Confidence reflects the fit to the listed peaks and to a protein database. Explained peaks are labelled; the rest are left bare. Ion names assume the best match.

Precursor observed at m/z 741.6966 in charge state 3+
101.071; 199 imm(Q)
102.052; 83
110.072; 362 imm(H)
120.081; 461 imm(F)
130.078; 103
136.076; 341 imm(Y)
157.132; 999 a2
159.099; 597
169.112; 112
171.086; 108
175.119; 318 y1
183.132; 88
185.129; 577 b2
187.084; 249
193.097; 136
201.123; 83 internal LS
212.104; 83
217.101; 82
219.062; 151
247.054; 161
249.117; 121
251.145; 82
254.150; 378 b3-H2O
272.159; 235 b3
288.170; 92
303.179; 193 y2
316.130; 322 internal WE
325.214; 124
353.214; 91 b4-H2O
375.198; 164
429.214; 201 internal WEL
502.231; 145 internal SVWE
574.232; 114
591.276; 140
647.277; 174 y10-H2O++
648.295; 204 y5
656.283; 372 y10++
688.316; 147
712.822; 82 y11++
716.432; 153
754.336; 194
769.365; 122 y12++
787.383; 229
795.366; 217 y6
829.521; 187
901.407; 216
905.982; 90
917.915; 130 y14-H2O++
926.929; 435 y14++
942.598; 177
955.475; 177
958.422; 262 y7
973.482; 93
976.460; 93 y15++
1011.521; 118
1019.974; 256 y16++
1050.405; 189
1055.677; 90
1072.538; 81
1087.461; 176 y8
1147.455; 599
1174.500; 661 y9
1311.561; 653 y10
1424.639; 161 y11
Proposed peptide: ALSVWELIHSEYFSEEQR
Confidence in the match: 0.99
Elemental formula: C101H147N25O32
Calculated mass: 2222.0644 Da
Explained intensity: 62%
Bond coverage: 13 of 17
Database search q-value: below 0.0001
Protein's organism: Gallus gallus
Neutral mass: 2222.068 Da
Order not fixed by the main ion series: A1-L2, W5-E6, S14-E16
Likely also present: KPVVDC[Methylthio]VVSVPC[Methylthio]FYTDAER/3 at m/z 740.34, with 375.20 y3, 591.28 y5, 688.32 b6, 754.34 y6, 787.38 b7, 901.41 y7, 973.48 b9, 1050.41 y8, 1147.46 y9

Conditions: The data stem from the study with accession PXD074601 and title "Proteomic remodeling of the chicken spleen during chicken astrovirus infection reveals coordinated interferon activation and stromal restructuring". The sample comes from Gallus gallus. Recorded for this sample: strain: specific-pathogen-free White Leghorn; material: spleen; time: 4 days post-infection. Peptides were produced with trypsin as the protease. What were the spectra measured on? Q Exactive.